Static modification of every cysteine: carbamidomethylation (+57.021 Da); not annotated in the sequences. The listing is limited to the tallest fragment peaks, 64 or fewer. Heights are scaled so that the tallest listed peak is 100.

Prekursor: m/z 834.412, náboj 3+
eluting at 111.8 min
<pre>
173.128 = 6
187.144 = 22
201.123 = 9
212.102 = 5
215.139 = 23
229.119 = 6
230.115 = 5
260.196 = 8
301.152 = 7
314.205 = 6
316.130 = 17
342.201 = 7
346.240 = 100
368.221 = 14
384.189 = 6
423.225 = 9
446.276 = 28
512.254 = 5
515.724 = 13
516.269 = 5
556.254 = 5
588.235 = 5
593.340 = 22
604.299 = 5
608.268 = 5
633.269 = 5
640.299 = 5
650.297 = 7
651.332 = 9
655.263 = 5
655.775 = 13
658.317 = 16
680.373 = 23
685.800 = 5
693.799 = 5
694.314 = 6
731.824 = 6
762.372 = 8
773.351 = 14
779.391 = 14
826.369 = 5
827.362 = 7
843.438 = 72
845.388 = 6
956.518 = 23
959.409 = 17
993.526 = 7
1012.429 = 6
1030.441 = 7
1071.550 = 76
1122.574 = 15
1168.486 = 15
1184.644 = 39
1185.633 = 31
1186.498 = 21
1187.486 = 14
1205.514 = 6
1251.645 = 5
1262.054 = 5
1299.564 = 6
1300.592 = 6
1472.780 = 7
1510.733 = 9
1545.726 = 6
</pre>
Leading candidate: ATGATQQDAN(deam)ASSLLDIYSFWLK [very strong]
PTMs: deamidation on N10
Calculated monoisotopic mass: 2500.2122 Da
Explained intensity: 53%
Cleavages seen: 14 of 22
Protein's organism: Homo sapiens
Precursor neutral mass: 2500.214 Da
Fragment matches:
y_2	260.196
y_3	446.276
y_4	593.340
y_5	680.373
y_6	843.438
y_7	956.518
y_8	1071.550
y_9	1184.644
b_3	230.115
b_4	301.152
b_7	658.317
b_8	773.351
b_10	959.409
b_11	1030.441
b_16	1545.726
b_3-H2O	212.102
b_5-H2O	384.189
b_6-H2O	512.254
b_7-H2O	640.299
b_9-H2O	826.369
b_9-NH3	827.362
b_11-H2O	1012.429
b_13-H2O	1186.498
b_13-NH3	1187.486
b_14-H2O	1299.564
internal-SL-CO	173.128
internal-SL	201.123
internal-LD	229.119
internal-SLL	314.205
internal-LLD	342.201

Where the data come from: The sample was sourced from Homo sapiens. Recorded for this sample: method: label-free. Proteins were digested with trypsin. Fragmented using HCD.